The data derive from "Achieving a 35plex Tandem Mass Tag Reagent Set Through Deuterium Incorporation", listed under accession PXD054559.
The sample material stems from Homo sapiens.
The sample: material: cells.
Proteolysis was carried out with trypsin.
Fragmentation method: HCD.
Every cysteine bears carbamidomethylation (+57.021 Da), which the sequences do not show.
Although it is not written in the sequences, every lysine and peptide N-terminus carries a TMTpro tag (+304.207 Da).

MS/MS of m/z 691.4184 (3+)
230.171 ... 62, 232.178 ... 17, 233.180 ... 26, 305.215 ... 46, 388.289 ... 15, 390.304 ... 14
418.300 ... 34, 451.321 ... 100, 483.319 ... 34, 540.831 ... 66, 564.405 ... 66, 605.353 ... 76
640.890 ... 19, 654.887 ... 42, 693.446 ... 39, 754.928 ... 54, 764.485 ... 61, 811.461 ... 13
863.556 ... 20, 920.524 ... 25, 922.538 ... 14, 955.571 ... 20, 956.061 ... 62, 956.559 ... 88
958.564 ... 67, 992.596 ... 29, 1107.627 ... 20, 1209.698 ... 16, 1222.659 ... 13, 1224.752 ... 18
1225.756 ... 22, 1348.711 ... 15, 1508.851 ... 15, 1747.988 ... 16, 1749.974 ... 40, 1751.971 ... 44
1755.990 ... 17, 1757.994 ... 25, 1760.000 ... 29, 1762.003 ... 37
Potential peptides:
- LKDDEVAQ[Deamidated]LK	0.99
Formula: C74[13C]21H161N15[15N]6O28
Precursor error: -0.6 ppm
Share of listed intensity explained: 52%
Organism: Homo sapiens
Neutral mass: 2071.233 Da
Order not fixed by the main ion series: none
Peaks accounted for:
cleaved tag: 305.215
a1: 390.304
b1: 418.300
y1: 451.321
b3++: 483.319
b4++: 540.831
y2: 564.405
b5++: 605.353
b6++: 654.887
y3: 693.446
b8++: 754.928
y4: 764.485
y5: 863.556
y6: 992.596
y7: 1107.627
b5: 1209.698
y8: 1222.659
b8: 1508.851